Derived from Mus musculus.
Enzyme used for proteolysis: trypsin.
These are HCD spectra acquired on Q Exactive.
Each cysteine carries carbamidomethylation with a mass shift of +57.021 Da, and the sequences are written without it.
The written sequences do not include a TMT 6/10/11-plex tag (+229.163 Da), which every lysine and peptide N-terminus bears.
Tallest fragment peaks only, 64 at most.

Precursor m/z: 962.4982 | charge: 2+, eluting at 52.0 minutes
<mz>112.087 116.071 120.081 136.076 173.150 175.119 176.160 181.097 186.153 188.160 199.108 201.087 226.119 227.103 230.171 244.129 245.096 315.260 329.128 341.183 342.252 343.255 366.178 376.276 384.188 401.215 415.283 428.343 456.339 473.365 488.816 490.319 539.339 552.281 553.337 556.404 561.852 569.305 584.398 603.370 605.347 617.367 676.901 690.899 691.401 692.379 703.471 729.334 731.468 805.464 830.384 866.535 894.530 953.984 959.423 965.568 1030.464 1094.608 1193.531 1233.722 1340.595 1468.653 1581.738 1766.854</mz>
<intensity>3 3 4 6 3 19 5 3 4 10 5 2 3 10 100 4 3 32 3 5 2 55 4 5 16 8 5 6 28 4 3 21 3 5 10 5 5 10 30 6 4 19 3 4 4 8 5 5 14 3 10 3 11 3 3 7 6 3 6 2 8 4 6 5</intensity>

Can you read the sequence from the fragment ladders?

Neutral mass 1922.982 Da (precursor m/z 962.4982, 2+).

y ladder, starting at 19.018 for water plus a proton, read from the C-terminus:
y1 175.119: +156.101 = R
y3 401.215: +226.096 = a mass that would fit E + P
y5 569.305: +168.090 = a mass that would fit A + P
y6 729.334: +160.029 = C(+57.02)
y7 830.384: +101.050 = T
y8 959.423: +129.039 = E
y9 1030.464: +71.041 = A
y10 1193.531: +163.067 = Y
y11 1340.595: +147.064 = F
y12 1468.653: +128.058 = Q
y13 1581.738: +113.085 = L/I
Subtract the last y ion from the whole peptide (MH+): 342.25 = L/I with the terminal +229.16

From a start of one proton (1.007), the b ions read from the N-terminal end:
b1 343.255: +342.248 = L/I with the terminal +229.16
b2 456.339: +113.084 = L/I
b3 584.398: +128.059 = Q
b4 731.468: +147.070 = F
b5 894.530: +163.062 = Y
b6 965.568: +71.038 = A
b7 1094.608: +129.040 = E

The steps fix LLQFYAETC<gap 168.090><gap 226.096>R, where a mass stands for residues that they leave open. L = Leu or Ile.

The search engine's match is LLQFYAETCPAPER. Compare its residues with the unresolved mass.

The gap of 168.090 is PA, calculated 168.090.
The gap of 226.096 is PE, calculated 226.095.
Peptide mass: 1922.976 Da (calculated).

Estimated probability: 0.99
Labelled peaks:
| m/z | ion |
|---|---|
| 230.171 | intact tag |
| 343.255 | b(1)+ |
| 315.260 | a(1)+ |
| 584.398 | b(3)+ |
| 456.339 | b(2)+ |
| 175.119 | y(1)+ |
| 384.188 | y(3)-NH3+ |
| 731.468 | b(4)+ |
| 894.530 | b(5)+ |
| 569.305 | y(5)+ |
| 830.384 | y(7)+ |
| 227.103 | int. PE |
| 1340.595 | y(11)+ |
| 401.215 | y(3)+ |
| 965.568 | b(6)+ |
| 428.343 | a(2)+ |
| 1581.738 | y(13)+ |
| 1193.531 | y(10)+ |
| 136.076 | immonium Y |
| 1030.464 | y(9)+ |
| 556.404 | a(3)+ |
| 703.471 | a(4)+ |
| 199.108 | int. PE-CO |
| 729.334 | y(6)+ |
| 552.281 | y(5)-NH3+ |
| 1468.653 | y(12)+ |
| 120.081 | immonium F |
| 1094.608 | b(7)+ |
| 953.984 | p-NH3++ |
| 329.128 | int. CPA |
| 866.535 | a(5)+ |
| 959.423 | y(8)+ |
| 112.087 | immonium R-NH3 |
| 201.087 | int. AE |